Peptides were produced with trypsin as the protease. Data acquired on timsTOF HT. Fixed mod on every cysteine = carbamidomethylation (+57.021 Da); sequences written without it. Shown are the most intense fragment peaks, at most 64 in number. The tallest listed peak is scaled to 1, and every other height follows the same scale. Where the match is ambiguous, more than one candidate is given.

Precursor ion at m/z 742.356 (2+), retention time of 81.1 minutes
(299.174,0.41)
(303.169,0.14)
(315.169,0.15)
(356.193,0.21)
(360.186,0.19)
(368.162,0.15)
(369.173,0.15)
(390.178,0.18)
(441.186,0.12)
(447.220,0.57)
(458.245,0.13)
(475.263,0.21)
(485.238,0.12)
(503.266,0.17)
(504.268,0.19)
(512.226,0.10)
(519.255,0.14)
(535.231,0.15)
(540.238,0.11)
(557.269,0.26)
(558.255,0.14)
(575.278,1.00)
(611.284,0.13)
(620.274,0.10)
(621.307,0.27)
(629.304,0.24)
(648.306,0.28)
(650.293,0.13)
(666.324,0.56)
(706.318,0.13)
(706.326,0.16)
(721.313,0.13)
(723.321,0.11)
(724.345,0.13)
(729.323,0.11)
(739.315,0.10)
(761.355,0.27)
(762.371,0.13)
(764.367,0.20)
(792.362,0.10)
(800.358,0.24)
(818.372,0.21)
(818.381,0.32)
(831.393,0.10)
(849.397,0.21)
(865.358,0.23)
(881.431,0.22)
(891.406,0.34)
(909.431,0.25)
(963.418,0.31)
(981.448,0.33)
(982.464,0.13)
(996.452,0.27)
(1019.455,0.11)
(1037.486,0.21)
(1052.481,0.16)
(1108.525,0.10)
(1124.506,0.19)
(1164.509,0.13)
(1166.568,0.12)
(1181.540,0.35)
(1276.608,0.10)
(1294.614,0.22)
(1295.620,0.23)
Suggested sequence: NAIGFYGWQSGLGN
Confidence: very strong, 99%
Alternatives: n/a
Chemical formula: C68H94N18O20 | Theoretical neutral mass: 1482.6892 Da | Share of listed intensity explained: 62% | Protein match: Capsid and scaffold protein (A0A6M4B771) | Measured neutral mass: 1482.697 Da | Specificity: one end was not made by the enzyme | Stretches of unproven order: N1-I3, G13-N14
Identified fragments:
y6	575.28
y5	447.22
b6	666.32
b3	299.17
b11	1181.54
b8-H2O	891.41
y9	981.45
y8	818.38
y9-H2O	963.42
b6-H2O	648.31
y7	761.36
y6-H2O	557.27
b8	909.43
y8-H2O	800.36
b12 isotope	1295.62
a8	881.43
b12	1294.61
b9	1037.49
b4	356.19
y4	360.19
b10	1124.51
b5	503.27
internal YGWQ	535.23
internal SGLG	315.17
internal GFY	368.16
y3	303.17
y6-NH3	558.26
b11-NH3	1164.51
b7-NH3	706.32
b9-H2O	1019.46
b12-H2O	1276.61